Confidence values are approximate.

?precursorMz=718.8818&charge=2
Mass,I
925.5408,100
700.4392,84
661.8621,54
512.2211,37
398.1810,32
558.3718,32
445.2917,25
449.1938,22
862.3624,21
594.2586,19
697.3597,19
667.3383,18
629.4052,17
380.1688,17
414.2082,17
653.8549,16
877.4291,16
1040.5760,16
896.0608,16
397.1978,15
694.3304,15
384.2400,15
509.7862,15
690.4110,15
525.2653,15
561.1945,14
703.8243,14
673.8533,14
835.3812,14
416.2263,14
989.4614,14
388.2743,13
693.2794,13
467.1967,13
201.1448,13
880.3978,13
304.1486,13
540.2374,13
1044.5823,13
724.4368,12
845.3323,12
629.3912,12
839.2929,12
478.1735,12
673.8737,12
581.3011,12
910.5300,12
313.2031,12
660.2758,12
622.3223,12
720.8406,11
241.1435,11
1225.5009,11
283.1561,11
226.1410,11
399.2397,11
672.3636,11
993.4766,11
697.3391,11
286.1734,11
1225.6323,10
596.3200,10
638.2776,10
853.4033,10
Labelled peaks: no ion series assigned
Proposed peptides: none found
Neutral mass: 1435.749 Da

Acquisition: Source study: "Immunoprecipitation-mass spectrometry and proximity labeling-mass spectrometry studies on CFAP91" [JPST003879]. This one is from Mus musculus. The digest was prepared with trypsin.